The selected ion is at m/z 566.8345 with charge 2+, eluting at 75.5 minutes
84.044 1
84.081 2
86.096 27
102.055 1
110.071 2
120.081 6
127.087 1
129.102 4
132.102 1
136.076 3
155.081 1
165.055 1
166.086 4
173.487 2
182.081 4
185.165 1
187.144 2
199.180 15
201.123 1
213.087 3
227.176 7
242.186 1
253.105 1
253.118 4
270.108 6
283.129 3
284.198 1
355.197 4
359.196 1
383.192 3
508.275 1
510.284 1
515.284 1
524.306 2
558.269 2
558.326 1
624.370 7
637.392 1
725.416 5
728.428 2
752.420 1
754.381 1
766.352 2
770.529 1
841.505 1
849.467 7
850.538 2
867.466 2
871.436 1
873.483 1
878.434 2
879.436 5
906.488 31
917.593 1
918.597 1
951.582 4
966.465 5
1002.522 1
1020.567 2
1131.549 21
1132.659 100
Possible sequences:
#1 LIGPDIKITY: 99%
Elemental formula: C54H89N11O15
Monoisotopic mass: 1131.6540 Da
Precursor mass error: +0.4 ppm
Matched intensity: 66%
Cleavages seen: 7 of 9
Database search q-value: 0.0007
Observed mass: 1131.654 Da
Residues whose order the peaks leave open: K7-I8
Annotation: 182.081 = y1; 283.129 = y2; 524.306 = y4; 637.392 = y5; 752.420 = y6; 849.467 = y7; 906.488 = y8; 227.176 = b2; 284.198 = b3; 850.538 = b8; 951.582 = b9; 199.180 = a2; 558.326 = p-NH3 2+; 1132.659 = p; 270.108 = int GPD; 383.192 = int IGPD; 84.081 = immonium K-NH3; 86.096 = immonium L/I; 136.076 = immonium Y

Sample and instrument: The biological material was derived from Homo sapiens. Measurement was carried out with no protease digestion. Measured on Orbitrap Fusion.